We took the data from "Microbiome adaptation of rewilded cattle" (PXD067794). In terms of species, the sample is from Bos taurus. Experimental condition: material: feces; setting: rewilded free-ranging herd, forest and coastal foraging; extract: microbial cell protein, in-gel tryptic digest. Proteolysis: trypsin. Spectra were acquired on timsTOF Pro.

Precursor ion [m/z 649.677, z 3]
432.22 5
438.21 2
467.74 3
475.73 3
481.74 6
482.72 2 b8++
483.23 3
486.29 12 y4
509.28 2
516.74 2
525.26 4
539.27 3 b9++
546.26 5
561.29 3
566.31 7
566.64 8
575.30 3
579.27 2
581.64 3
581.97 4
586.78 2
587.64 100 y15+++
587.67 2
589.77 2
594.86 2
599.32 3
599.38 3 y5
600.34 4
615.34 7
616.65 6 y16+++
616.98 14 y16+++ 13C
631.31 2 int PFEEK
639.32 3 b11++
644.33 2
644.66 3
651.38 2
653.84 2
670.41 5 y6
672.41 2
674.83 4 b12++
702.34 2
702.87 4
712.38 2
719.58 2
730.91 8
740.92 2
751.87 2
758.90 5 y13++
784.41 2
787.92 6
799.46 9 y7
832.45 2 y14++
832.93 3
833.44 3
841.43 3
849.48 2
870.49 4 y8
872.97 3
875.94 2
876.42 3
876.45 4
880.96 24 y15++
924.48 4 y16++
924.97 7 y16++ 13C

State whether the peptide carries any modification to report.
Yes, oxidation on M8.

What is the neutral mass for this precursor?
1946.009 Da, where the mass equals 3 times (m/z − 1.00728).

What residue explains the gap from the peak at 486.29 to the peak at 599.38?
Here the gap is 113.09, a match for leucine or isoleucine (L/I) with its residue mass of 113.08.

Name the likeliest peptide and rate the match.
VSPFEEKM[+15.9949]IAEAIPELK (confidence 0.99)